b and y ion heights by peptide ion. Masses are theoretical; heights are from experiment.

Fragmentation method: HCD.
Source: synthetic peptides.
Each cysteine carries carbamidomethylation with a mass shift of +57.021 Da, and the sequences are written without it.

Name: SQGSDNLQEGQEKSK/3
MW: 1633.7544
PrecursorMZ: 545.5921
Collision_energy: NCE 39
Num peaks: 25
147.113 21 y1
216.098 83 b2
234.145 64 y2
273.119 13 b3
338.685 6 y6(2+)
362.240 49 y3
403.206 2 y7(2+)
467.235 3 y8(2+)
475.178 7 b5
491.282 36 y4
523.777 7 y9(2+)
580.799 11 y10(2+)
589.221 14 b6
619.341 10 y5
638.312 6 y11(2+)
676.362 100 y6
681.828 4 y12(2+)
701.316 6 b13(2+)
702.305 8 b7
710.339 14 y13(2+)
805.405 100 y7
933.464 41 y8
1046.548 16 y9
1160.591 4 y10
1275.618 2 y11

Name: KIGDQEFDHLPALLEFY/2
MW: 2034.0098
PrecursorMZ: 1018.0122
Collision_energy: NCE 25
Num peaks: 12
329.150 12 y2
414.235 8 b4
571.276 4 y4
676.336 8 b12(2+)
732.878 27 b13(2+)
789.420 38 b14(2+)
852.450 27 y7
853.941 100 b15(2+)
927.475 65 b16(2+)
933.431 4 b8
1070.490 4 b9
1183.574 27 b10

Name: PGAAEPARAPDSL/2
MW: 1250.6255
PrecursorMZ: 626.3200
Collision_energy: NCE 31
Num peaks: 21
132.102 4 y1
155.081 19 b2
219.134 3 y2
226.119 36 b3
297.156 28 b4
413.725 3 y8(2+)
426.198 35 b5
431.214 4 y4
502.251 3 y5
517.257 14 b11(2+)
560.773 8 b12(2+)
658.352 3 y6
729.389 3 y7
750.389 4 b8
821.426 5 b9
826.442 100 y8
955.484 21 y9
1026.521 17 y10
1033.506 4 b11
1097.559 12 y11
1154.580 21 y12

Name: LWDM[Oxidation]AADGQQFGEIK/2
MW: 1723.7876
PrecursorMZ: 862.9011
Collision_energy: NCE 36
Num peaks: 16
147.113 64 y1
260.197 56 y2
300.171 55 b2
389.239 13 y3
415.198 77 b3
446.261 72 y4
562.233 9 b4
593.329 86 y5
633.270 17 b5
721.388 35 y6
849.446 9 y7
906.468 100 y8
1021.495 71 y9
1092.532 63 y10
1163.569 59 y11
1425.631 11 y13

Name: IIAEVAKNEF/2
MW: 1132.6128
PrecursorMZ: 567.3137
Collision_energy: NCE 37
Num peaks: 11
166.086 41 y1
227.175 100 b2
298.213 22 b3
409.172 12 y3
427.255 12 b4
537.267 64 y4
608.304 48 y5
707.372 25 y6
836.415 7 y7
907.452 24 y8
1020.536 4 y9

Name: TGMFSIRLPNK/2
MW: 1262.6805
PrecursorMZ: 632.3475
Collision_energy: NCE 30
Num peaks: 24
147.113 19 y1
159.076 22 b2
261.156 6 y2
290.117 52 b3
358.208 42 y3
397.205 1 b7(2+)
414.259 4 y7(2+)
437.185 6 b4
453.747 3 b8(2+)
471.293 12 y4
487.793 40 y8(2+)
502.273 1 b9(2+)
524.217 4 b5
553.313 48 y9(2+)
581.824 35 y10(2+)
627.394 31 y5
740.478 31 y6
793.403 26 b7
827.510 100 y7
906.487 40 b8
974.578 91 y8
1105.619 12 y9
1117.582 21 b10
1162.640 6 y10

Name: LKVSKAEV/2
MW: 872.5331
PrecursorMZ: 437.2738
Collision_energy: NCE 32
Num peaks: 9
118.086 23 y1
242.186 27 b2
341.255 10 b3
378.734 3 b7(2+)
380.732 46 y7(2+)
446.261 21 y4
533.293 61 y5
632.361 100 y6
760.456 28 y7

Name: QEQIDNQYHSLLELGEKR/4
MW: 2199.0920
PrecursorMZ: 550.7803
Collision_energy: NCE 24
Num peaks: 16
258.108 8 b2
301.685 18 y5(2+)
448.914 5 y11(3+)
489.278 10 y4
522.806 5 y9(2+)
529.614 21 y13(3+)
567.957 100 y14(3+)
591.336 8 y10(2+)
602.362 3 y5
605.651 56 y15(3+)
648.338 10 y16(3+)
672.867 5 y11(2+)
691.352 3 y17(3+)
793.918 5 y13(2+)
799.876 5 b13(2+)
851.431 5 y14(2+)